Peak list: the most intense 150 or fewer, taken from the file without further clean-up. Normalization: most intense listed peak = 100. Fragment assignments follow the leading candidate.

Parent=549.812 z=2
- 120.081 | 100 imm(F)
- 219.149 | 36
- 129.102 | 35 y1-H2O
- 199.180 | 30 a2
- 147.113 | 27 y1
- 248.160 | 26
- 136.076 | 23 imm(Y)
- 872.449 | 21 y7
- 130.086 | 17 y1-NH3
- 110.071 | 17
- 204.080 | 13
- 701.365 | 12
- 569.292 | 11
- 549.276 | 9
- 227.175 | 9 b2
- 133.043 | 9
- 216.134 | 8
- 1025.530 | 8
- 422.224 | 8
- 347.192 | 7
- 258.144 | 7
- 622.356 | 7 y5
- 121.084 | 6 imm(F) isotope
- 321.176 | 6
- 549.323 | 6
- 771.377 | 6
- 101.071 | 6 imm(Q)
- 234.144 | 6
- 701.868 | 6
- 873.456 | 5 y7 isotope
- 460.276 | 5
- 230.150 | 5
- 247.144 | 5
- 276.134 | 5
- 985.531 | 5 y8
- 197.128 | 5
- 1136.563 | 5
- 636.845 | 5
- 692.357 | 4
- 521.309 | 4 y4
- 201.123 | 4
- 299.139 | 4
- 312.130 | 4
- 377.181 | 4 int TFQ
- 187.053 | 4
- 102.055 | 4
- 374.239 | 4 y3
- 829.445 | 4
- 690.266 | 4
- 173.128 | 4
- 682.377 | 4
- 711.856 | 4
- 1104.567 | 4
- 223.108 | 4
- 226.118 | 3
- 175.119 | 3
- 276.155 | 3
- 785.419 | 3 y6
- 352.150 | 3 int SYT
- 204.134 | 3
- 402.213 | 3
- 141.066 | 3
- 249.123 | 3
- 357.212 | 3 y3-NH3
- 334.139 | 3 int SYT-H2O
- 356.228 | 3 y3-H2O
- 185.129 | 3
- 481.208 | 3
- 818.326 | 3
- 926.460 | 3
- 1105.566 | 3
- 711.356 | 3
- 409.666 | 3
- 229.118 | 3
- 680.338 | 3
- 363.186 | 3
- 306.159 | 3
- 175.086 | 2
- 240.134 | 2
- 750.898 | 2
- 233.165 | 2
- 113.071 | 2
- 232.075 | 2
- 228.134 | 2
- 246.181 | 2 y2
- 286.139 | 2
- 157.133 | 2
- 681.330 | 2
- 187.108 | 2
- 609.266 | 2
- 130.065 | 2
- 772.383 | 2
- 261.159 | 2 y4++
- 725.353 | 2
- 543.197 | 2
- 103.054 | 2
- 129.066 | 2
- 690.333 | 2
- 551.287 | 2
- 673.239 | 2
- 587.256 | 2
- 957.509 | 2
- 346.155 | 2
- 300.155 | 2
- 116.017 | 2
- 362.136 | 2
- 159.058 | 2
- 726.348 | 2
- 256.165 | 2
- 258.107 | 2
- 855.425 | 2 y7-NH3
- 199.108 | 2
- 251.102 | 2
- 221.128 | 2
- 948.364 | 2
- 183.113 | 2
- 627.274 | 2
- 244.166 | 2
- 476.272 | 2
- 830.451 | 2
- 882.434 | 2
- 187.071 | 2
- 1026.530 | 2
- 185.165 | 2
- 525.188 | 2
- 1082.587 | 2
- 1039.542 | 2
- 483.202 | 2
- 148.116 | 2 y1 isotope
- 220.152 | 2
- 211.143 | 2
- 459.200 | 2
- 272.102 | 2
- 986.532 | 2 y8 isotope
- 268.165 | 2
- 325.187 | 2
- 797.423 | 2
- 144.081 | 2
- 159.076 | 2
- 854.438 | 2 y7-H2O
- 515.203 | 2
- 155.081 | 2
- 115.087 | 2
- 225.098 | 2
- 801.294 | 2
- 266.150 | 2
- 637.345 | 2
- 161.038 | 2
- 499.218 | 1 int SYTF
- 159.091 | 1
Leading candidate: ILSYTFQVK (confidence 0.99)
Modified residues: none; Cleavages seen: 8 of 8; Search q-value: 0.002; Observed mass: 1097.609 Da; Cleavage: one end was not made by the enzyme; Order taken from the database: none

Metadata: Proteolysis was carried out with trypsin. Instrument for these spectra: Q Exactive HF-X.